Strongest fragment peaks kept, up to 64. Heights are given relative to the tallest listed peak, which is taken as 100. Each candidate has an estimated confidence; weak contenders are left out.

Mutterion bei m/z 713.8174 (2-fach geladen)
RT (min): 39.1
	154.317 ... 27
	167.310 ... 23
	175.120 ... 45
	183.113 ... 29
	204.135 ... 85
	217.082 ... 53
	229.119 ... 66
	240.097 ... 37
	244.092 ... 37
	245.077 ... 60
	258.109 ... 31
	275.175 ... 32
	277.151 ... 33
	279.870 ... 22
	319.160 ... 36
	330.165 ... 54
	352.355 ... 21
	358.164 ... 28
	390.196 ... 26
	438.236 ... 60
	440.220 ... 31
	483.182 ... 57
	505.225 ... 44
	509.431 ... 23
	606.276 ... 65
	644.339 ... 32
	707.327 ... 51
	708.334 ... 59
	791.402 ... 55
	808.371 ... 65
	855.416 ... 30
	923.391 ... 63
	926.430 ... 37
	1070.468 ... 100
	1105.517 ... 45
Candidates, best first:
1. LNEFDTTTDADGK	0.99
Molecular formula: C59H91N15O26
Theoretical neutral mass: 1425.6260 Da
Explained intensity: 37%
From protein: DUF4198 domain-containing protein (Rmet_5638, Q1LBH9)
Taxon: Cupriavidus metallidurans
Neutral mass: 1425.620 Da
Order taken from the database: L1-E3, G12-K13
Fragment matches: y10+ = 1070.468, y2+ = 204.135, y6+ = 606.276, y8+ = 808.371, y9+ = 923.391, y7+ = 707.327, y5+ = 505.225, int. ADG = 244.092, y3+ = 319.160, y4+ = 390.196

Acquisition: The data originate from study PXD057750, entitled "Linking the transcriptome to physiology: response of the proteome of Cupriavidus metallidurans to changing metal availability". Origin (species): Cupriavidus metallidurans CH34. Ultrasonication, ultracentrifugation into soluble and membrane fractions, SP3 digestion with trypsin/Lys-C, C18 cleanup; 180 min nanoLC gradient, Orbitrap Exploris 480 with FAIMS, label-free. Experimental condition: medium: Tris-buffered mineral salt medium with sodium gluconate. The digestion used trypsin. Data were collected with HCD fragmentation on Orbitrap Exploris 480.